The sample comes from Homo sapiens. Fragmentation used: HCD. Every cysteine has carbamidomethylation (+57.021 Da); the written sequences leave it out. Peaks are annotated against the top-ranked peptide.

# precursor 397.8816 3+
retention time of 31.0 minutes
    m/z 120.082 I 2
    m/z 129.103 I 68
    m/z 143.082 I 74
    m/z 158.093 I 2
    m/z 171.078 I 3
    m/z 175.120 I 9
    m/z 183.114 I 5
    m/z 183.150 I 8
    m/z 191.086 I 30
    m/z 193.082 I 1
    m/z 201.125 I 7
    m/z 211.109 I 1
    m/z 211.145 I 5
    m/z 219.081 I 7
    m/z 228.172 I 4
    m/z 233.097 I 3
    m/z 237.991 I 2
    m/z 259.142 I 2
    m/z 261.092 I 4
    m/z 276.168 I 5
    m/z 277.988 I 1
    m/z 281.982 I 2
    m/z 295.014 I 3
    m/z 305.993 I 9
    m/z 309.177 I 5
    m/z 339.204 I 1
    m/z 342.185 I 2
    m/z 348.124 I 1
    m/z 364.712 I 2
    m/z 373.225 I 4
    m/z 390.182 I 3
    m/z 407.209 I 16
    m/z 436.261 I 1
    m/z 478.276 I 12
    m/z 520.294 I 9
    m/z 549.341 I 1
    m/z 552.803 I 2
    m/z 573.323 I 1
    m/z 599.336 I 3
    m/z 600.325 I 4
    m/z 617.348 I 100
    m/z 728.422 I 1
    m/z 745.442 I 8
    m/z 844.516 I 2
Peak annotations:
y(1) +R: 175.120
y(2) +T: 276.168
y(3) +M: 407.209
y(4) +I: 520.294
y(5) +P: 617.348
y(5)^2: 309.177
y(6) +K: 745.442
y(6)^2: 373.225
y(7) +V: 844.516
y(9)^2 +ME: 552.803
b(2) +SM: 219.081
b(3) +E: 348.124
y(1)-17: 158.093
y(2)-17: 259.142
y(3)-17: 390.182
y(5)-18: 599.336
y(5)-17: 600.325
y(6)-17: 728.422
y(6)-17^2: 364.712
y(8)-18^2: 478.276
a(2): 191.086
int. PI-28: 183.150
int. PI: 211.145
int. VK: 228.172
int. MT: 233.097
int. ME: 261.092
int. PIM: 342.185
Best hit: SMEVKPIMTR
Match confidence: 99%
Elemental formula: C50H90N14O15S2
Share of listed intensity explained: 58%
Source protein: Sin3 histone deacetylase corepressor complex component SDS3 (SUDS3, Q9H7L9)
Location: 174-183
Protein's organism: Homo sapiens
Observed mass: 1190.623 Da
Order not fixed by the main ion series: none